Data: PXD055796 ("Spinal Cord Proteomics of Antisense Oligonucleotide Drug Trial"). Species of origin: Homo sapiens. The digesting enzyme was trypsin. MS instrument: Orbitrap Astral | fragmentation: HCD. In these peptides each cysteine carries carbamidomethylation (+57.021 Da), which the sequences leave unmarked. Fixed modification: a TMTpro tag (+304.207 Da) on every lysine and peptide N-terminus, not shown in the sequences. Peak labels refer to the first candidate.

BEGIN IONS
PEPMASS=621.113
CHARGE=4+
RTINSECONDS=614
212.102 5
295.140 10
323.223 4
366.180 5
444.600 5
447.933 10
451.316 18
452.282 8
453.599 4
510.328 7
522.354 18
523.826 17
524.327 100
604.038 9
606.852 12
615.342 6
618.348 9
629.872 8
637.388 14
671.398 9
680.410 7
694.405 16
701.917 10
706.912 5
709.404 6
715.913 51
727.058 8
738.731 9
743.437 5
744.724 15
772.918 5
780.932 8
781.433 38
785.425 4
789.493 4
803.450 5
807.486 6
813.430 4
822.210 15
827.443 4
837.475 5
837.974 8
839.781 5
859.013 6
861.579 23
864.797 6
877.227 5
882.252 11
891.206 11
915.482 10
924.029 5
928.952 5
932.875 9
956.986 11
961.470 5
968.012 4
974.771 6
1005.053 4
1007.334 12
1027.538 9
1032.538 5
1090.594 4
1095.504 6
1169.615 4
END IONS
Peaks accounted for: {"212.102": "internal PN", "451.316": "y1", "452.282": "b1", "522.354": "y2", "524.327": "b3++", "615.342": "b2", "629.872": "b5++", "637.388": "y3", "671.398": "b6-H2O++", "694.405": "y4", "706.912": "b7-H2O++", "715.913": "b7++", "772.918": "b8-NH3++", "781.433": "b8++", "807.486": "y5", "837.974": "b9++"}
Possible identities:
1. FYKPNTAMLLGDAK 99%
Molecular formula: C96[13C]21H188N20[15N]6O29S | Intensity explained: 46% | Cleavages seen: 11 of 13 | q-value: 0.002 | Protein match: NAD(P) transhydrogenase, mitochondrial (NNT, Q13423) | Organism: Homo sapiens | Precursor neutral mass: 2480.423 Da | Termini: one end was not made by the enzyme | Order taken from the database: P4-N5, T6-A7